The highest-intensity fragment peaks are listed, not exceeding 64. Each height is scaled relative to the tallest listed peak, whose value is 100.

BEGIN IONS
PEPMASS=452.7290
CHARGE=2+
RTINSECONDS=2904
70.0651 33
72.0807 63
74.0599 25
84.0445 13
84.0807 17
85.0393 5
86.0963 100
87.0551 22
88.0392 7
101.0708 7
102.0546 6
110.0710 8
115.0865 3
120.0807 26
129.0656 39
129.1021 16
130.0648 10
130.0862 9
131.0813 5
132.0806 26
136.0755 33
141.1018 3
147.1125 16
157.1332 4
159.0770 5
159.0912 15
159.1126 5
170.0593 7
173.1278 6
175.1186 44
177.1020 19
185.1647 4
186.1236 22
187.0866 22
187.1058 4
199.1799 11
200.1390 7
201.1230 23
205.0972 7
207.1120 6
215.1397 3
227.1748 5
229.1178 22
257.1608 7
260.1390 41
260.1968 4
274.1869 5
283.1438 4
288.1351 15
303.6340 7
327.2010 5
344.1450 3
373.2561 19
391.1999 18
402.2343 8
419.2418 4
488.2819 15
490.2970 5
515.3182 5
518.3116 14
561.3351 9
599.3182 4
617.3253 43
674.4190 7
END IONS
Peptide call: TWEDVVR (99%)
Mass error: -1.7 ppm
Intensity explained: 33%
Protein: Paraneoplastic antigen-like protein 8A (PNMA8A, Q86V59)
Species: Homo sapiens
Ion assignments:
175.1186	y(1)
274.1869	y(2)
373.2561	y(3)
488.2819	y(4)
617.3253	y(5)
288.1351	b(2)
257.1608	y(2)-NH3
599.3182	y(5)-H2O
74.0599	a(1)
260.1390	a(2)
344.1450	EDV internal
72.0807	imm. V
84.0445	imm. E-H2O
88.0392	imm. D
102.0546	imm. E
159.0912	imm. W

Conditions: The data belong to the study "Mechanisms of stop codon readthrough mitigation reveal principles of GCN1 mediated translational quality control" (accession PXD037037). The study covers Caenorhabditis elegans and Homo sapiens. Proteins were cut into peptides with trypsin. Fragment spectra were generated by HCD and measured on Q Exactive HF.